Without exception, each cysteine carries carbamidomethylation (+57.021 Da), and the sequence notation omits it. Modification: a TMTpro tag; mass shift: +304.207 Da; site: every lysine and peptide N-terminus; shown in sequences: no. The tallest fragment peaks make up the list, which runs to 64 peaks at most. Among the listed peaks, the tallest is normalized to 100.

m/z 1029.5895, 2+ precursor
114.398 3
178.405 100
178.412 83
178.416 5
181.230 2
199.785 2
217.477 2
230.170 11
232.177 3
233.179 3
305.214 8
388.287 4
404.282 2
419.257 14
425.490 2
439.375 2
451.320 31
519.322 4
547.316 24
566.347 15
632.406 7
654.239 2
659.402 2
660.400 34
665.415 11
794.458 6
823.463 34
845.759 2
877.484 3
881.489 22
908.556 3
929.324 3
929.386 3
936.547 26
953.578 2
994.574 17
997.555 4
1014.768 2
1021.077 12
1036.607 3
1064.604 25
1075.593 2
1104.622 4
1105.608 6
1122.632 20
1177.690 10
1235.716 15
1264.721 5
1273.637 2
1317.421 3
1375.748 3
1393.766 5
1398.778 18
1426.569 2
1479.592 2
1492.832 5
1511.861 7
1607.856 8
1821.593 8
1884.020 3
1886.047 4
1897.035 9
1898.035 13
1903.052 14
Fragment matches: 451.32 y1 | 566.35 y2 | 665.42 y3 | 794.46 y4 | 881.49 y5 | 994.57 y6 | 1122.63 y7 | 1235.72 y8 | 1398.78 y9 | 1511.86 y10 | 419.26 b1 | 547.32 b2 | 660.40 b3 | 823.46 b4 | 936.55 b5 | 1064.60 b6 | 1177.69 b7 | 1264.72 b8 | 1393.77 b9 | 1492.83 b10 | 1607.86 b11 | 1104.62 y7-H2O | 1105.61 y7-NH3 | 1375.75 b9-H2O | 519.32 a2 | 632.41 a3 | 908.56 a5 | 1036.61 a6 | 1021.08 prec-NH3++ | 305.21 intact tag
Assignment: NQIYIQLSEVDK
Confidence: very high, 99%
Lower-ranked matches: none
Mods: only the fixed ones | Molecular formula: C80[13C]14H154N18[15N]4O28 | Monoisotopic mass: 2057.1654 Da | Mass error: -0.5 ppm | Measured neutral mass: 2057.164 Da

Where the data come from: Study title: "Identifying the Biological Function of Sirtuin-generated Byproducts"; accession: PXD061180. In terms of species, the sample is from Homo sapiens. Experimental condition: strain: HCT116; material: cell lysate; extract: soluble fraction after 48-58 °C heat gradient; multiplexed treatments: water control, O-acetyl-ADP-ribose, ADP-ribose, nicotinamide, NAD, AMP (1 mM each). Digestion enzyme: trypsin. Peptides were fragmented with HCD and the spectra were recorded on Orbitrap Fusion Lumos.